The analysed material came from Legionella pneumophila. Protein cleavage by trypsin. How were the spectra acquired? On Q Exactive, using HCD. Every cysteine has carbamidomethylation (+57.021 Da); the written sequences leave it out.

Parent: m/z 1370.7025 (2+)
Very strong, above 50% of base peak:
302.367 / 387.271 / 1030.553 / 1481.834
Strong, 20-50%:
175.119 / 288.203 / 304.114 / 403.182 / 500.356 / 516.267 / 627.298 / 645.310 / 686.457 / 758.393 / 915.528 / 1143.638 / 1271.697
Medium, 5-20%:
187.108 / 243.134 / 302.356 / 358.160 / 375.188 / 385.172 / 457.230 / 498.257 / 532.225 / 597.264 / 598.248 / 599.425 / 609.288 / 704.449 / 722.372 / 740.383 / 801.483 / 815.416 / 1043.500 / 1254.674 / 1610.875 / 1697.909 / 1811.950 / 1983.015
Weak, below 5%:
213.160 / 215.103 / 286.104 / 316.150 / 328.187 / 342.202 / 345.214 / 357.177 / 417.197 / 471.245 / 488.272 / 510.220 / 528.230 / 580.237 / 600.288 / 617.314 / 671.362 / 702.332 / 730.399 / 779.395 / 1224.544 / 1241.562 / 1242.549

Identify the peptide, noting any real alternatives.
STDVLELGNNSEPIQIDNDSVIVLR
Confidence: 0.99

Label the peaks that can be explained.
175.12,y1
288.20,y2
387.27,y3
500.36,y4
599.43,y5
686.46,y6
801.48,y7
915.53,y8
1030.55,y9
1143.64,y10
1271.70,y11
1481.83,y13
1610.88,y14
1697.91,y15
1811.95,y16
1983.02,y18
304.11,b3
403.18,b4
516.27,b5
645.31,b6
758.39,b7
815.42,b8
1043.50,b10
1254.67,y11-NH3
286.10,b3-H2O
385.17,b4-H2O
498.26,b5-H2O
627.30,b6-H2O
740.38,b7-H2O
1241.56,b12-H2O
1242.55,b12-NH3
375.19,a4
488.27,a5
617.31,a6
730.40,a7
187.11,internal SV
213.16,internal VL
215.10,internal DV
243.13,internal LE
316.15,internal TDV
328.19,internal DVL
342.20,internal VLE
357.18,internal QID
457.23,internal DVLE

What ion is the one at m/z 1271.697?
Ion: y11. m/z: 1271.697. Corresponds to the last 11 residues (QIDNDSVIVLR), charge 1+.

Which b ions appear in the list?
b3, b4, b5, b6, b7, b8 and b10.